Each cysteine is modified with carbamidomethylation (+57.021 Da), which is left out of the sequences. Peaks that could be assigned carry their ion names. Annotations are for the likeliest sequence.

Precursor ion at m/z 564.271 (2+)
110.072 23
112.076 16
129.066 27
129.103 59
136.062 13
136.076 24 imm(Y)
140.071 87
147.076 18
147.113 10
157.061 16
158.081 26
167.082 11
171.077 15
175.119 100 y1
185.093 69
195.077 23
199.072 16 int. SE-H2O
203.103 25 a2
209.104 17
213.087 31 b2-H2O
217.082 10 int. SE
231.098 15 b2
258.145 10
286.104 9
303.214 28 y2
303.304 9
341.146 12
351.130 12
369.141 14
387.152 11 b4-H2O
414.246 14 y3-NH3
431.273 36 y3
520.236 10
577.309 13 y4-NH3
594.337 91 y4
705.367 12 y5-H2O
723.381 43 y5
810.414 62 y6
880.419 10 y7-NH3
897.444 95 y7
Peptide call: ETSSEYQKR
Certainty: secure
Molecular formula: C46H74N14O19
Monoisotopic mass: 1126.5255 Da
Explained intensity: 56%
Bonds covered: 7 of 8
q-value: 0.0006
From protein: Histamine N-methyltransferase (Hnmt, Q91VF2)
Protein positions: 118-126
Species: Mus musculus
Residues whose order the peaks leave open: E1-T2

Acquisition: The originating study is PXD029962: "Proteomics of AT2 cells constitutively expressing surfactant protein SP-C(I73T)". Material from Mus musculus was analysed. Recorded for this sample: strain: C57BL/6J; material: isolated lung alveolar type 2 cells; genotype: Sftpc I73T knock-in with Emc3 deletion in AT2 cells (I73T/CreERT;Emc3 flox/flox). Protease used: trypsin. Fragmentation by HCD; spectra measured on Q Exactive HF.